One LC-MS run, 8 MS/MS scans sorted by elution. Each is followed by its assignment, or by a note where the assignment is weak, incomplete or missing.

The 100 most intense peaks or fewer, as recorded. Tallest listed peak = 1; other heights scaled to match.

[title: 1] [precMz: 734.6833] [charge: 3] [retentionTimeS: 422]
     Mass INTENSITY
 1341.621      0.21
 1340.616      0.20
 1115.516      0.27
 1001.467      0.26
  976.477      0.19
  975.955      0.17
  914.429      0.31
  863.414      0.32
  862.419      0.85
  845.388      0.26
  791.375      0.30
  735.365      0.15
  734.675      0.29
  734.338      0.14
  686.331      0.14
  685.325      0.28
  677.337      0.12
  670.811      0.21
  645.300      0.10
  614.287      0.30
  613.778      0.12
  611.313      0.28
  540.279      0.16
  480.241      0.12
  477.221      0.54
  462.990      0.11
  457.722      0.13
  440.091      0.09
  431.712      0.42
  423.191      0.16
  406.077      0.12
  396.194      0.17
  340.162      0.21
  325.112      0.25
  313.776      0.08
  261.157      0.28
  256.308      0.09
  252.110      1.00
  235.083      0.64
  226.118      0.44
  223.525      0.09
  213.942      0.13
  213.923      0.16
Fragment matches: 261.157 y2, 614.287 y5, 685.325 y6, 914.429 y8, 457.722 y8++, 1001.467 y9, 1115.516 y10, 1340.616 y12, 670.811 y12++, 975.955 y17++, 252.110 b2, 477.221 b4, 677.337 b5, 791.375 b6, 396.194 b6++, 862.419 b7, 431.712 b7++, 480.241 b8++, 613.778 y11-NH3++, 235.083 b2-NH3, 845.388 b7-NH3, 423.191 b7-NH3++, 226.118 internal-PQ, 340.162 internal-PQN, 540.279 internal-PQK(+72.02)N, 611.313 internal-PQK(+72.02)NA, 686.331 y6 M+1, 1341.621 y12 M+1
Rank 1: NHPQK(+72.02)NAPQNSTQAHSENK [strong]

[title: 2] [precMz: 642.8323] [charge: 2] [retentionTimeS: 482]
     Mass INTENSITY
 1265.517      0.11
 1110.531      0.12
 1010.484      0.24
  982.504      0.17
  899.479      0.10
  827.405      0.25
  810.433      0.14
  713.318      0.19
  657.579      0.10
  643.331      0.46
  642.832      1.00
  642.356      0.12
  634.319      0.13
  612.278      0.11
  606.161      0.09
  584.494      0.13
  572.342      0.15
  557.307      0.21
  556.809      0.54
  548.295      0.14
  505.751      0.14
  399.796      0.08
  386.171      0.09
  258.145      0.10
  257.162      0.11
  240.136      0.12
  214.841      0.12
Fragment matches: 572.342 y4, 899.479 y7, 556.809 y9++, 386.171 b4, 612.278 b6, 713.318 b7, 1010.484 b9, 505.751 b9++, 257.162 y2-H2O, 258.145 y2-NH3, 548.295 y9-NH3++, 634.319 p-NH3++, 642.832 p++, 557.307 y9++ M+1, 643.331 p++ M+1
Rank 1: GDGRPETPK(+72.02)QK [moderate]

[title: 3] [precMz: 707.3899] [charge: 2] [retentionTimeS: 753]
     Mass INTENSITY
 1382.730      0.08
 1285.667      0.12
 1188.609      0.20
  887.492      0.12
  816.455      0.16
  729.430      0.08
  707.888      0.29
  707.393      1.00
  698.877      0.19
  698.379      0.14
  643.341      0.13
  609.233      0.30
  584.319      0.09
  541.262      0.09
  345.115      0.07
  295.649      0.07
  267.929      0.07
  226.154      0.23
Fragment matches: 729.430 y6, 816.455 y7, 887.492 y8, 1188.609 y11, 1285.667 y12, 643.341 y12++, 226.154 b2, 698.379 p-H2O++, 698.877 p-NH3++
Rank 1: KPTAEASPVK(+72.02)ASR [very weak]

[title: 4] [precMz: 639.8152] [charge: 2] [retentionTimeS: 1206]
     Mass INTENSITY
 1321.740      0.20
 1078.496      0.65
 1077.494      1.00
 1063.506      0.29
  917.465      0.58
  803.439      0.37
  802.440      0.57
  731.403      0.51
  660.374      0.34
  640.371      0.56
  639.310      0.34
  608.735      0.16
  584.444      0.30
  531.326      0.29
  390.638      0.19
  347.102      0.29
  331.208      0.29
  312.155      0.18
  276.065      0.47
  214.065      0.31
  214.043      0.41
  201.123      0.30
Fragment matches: 331.208 y3, 531.326 y4, 660.374 y5, 731.403 y6, 802.440 y7, 917.465 y8, 1077.494 y9, 201.123 b2, 639.310 p++, 276.065 internal-C(+57.02)D, 347.102 internal-C(+57.02)DA, 803.439 y7 M+1, 1078.496 y9 M+1
Rank 1: TVC(+57.02)DAAEK(+72.02)GVR picked at isotope +1 [strong]

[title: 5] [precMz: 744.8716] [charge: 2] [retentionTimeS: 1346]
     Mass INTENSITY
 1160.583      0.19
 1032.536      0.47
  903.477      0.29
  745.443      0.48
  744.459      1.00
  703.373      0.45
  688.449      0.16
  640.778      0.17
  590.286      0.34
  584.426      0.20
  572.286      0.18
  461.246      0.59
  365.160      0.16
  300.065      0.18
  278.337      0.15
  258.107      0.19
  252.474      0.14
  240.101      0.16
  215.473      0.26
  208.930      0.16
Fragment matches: 461.246 y4, 590.286 y5, 703.373 y6, 903.477 y7, 1032.536 y8, 1160.583 y9, 572.286 y5-H2O, 258.107 internal-EQ
Rank 1: AAGEQEK(+72.02)LEATNR [strong]

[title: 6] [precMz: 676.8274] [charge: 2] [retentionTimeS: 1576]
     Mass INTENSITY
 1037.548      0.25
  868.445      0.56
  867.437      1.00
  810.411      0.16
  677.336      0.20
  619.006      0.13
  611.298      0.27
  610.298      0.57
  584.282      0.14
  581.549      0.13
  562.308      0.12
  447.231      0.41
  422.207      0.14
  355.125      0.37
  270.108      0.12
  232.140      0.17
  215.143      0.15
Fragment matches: 232.140 y2, 447.231 y4, 610.298 y5, 810.411 y6, 867.437 y7, 1037.548 y9, 355.125 b4-H2O, 611.298 y5 M+1, 868.445 y7 M+1
Rank 1: EGEGLGK(+72.02)YSQGR [strong]

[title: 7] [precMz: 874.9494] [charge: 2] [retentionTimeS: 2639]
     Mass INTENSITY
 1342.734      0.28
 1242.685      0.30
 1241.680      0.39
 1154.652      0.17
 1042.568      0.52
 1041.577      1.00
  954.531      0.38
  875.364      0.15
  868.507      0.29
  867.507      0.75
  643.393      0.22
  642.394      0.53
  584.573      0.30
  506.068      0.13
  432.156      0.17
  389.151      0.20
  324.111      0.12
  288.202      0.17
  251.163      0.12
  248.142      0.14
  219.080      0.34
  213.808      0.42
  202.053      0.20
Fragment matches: 288.202 y2, 642.394 y5, 867.507 y7, 954.531 y8, 1041.577 y9, 1154.652 y10, 1241.680 y11, 1342.734 y12, 219.080 b2, 389.151 b4-H2O, 643.393 y5 M+1, 868.507 y7 M+1, 1242.685 y11 M+1
Rank 1: AM(+15.99)STTSISSPQPGK(+72.02)LR [strong]

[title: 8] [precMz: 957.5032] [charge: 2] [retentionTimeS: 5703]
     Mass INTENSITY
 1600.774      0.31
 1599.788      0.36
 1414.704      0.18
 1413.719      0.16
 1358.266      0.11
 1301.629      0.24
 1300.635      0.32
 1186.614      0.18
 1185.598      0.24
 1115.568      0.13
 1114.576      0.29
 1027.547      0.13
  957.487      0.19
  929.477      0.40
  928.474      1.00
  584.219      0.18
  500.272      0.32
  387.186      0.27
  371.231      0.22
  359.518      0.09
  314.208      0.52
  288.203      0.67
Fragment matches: 288.203 y2, 928.474 y8, 1027.547 y9, 1114.576 y10, 1300.635 y12, 1413.719 y13, 1599.788 y15, 314.208 b2, 371.231 b3, 500.272 b4, 387.186 internal-K(+72.02)GE, 929.477 y8 M+1, 1301.629 y12 M+1
Rank 1: LK(+72.02)GEIDASVPELEGDLR picked at isotope +1 [strong]

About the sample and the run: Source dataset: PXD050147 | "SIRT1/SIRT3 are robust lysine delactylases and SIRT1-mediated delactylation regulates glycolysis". The material is from Homo sapiens. Experimental condition: strain: HepG2; material: cells; health: hepatoblastoma; genotype: wild type; extract: lysine lactylation peptide enrichment (pan anti-Kla). Enzymatic digestion was performed using trypsin. Fragmentation was carried out by HCD, with Q Exactive HF as the instrument.